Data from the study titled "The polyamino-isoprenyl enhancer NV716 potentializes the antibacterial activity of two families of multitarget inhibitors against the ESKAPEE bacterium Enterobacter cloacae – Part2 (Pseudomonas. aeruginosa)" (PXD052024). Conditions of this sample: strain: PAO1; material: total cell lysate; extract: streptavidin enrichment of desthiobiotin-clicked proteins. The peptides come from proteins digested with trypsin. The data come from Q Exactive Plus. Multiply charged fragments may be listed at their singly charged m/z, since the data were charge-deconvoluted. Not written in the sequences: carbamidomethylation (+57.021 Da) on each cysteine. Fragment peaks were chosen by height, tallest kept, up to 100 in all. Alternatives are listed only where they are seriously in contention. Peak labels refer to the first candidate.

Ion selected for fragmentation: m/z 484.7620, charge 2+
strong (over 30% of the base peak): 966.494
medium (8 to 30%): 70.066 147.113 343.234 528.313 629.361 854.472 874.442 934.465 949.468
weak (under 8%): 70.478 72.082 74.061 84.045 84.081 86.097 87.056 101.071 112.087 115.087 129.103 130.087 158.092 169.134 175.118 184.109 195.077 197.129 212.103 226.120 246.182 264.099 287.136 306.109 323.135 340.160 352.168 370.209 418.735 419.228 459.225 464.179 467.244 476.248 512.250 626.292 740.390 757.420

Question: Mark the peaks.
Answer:
  147.113 y1
  246.182 y2
  343.234 y3
  528.313 y5
  629.361 y6
  757.420 y7
  854.472 y8
  212.103 b2
  340.160 b3
  626.292 b6
  129.103 y1-18
  130.087 y1-17
  740.390 y7-17
  370.209 y7-18^2+
  418.735 y8-18^2+
  419.228 y8-17^2+
  195.077 b2-17
  323.135 b3-17
  87.056 a1
  184.109 a2
  476.248 prec-17^2+
  169.134 int. PV-28
  197.129 int. PV
  226.120 int. PQ
  287.136 int. QTG
  70.066 immonium P
  72.082 immonium V
  74.061 immonium T
  84.045 immonium Q-17
  84.081 immonium K-17
  101.071 immonium Q

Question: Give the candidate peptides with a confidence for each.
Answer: NPQTGQPVK
How sure: very strong
Runners-up: none close

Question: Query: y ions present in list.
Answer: y1, y2, y3, y5, y6, y7 and y8.